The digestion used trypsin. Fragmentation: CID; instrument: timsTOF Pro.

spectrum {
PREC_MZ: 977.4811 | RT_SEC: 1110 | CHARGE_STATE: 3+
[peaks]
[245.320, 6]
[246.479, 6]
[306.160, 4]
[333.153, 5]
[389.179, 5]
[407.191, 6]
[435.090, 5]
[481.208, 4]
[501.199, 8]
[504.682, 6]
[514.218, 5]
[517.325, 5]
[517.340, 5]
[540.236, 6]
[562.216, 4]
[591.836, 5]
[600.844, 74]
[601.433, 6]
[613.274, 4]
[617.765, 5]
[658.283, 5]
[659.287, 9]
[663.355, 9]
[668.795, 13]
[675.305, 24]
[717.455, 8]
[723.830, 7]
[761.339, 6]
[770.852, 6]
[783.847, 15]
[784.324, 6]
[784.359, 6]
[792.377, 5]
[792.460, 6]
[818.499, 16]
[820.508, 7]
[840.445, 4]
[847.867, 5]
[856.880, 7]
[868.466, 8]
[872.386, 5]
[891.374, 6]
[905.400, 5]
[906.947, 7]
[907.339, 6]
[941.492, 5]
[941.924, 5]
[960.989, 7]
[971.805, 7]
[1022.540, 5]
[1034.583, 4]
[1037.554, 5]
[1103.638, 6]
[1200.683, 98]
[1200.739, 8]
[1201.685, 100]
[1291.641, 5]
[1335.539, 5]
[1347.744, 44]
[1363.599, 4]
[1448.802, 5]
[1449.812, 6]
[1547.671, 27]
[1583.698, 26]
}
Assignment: NAFGDGLSQSAEGTFTFPVDVTTVKTIK [0.60] or none of these [0.40]
Observed mass: 2929.421 Da
Identified fragments: 333.15 b3+ | 562.22 b6+ | 658.28 b7-NH3+ | 675.31 b7+ | 840.45 y15-NH3++ | 868.47 y16-H2O++ | 872.39 b9-H2O+ | 971.81 precursor-NH3+++ | 1200.74 y11+ | 1448.80 y13+ | 1449.81 y13+ M+1 | 1583.70 b16+